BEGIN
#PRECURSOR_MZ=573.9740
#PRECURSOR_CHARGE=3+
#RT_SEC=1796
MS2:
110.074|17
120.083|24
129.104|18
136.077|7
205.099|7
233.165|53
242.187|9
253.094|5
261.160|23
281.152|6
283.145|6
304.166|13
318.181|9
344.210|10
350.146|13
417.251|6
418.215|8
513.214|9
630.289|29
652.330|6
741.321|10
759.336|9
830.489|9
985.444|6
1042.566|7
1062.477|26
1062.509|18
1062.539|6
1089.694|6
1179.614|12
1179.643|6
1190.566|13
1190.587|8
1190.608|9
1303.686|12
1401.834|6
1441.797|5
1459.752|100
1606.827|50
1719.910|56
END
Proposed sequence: IFGVIKGFVEPDHYV
Certainty: confident
Mods: none
Theoretical neutral mass: 1718.9032 Da
Error: -1.8 ppm
Intensity explained: 80%
Cleavages seen: 10 of 14
Protein's organism: Homo sapiens
Order taken from the database: G7-V9, P11-D12, Y14-V15
Identified fragments: {"y2": 281.152, "y3": 418.215, "y5": 630.289, "y6": 759.336, "y9": 1062.477, "y10": 1190.587, "y11": 1303.686, "y11++": 652.330, "y13": 1459.752, "y14": 1606.827, "b2": 261.160, "b3": 318.181, "b4": 417.251, "y6-H2O": 741.321, "y13-H2O": 1441.797, "a2": 233.165, "prec": 1719.910, "int. FG": 205.099, "int. IK": 242.187, "int. DH": 253.094, "int. FGV": 304.166, "int. PDH": 350.146, "int. PDHY": 513.214, "immonium H": 110.074, "immonium F": 120.083, "immonium Y": 136.077}

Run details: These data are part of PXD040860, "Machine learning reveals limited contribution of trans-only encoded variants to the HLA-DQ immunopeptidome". Source species: Homo sapiens. Sample details: run type: fraction series; strain: IHW09072; material: HLA-homozygous B lymphoblastoid cells; medium: RPMI with 15% fetal bovine serum and sodium pyruvate; extract: HLA-DQ-bound peptides (SPVL3 antibody affinity eluate); fraction: RP-HPLC fraction 24. Digestion protocol: none (no protease). Spectra from TripleTOF 5600.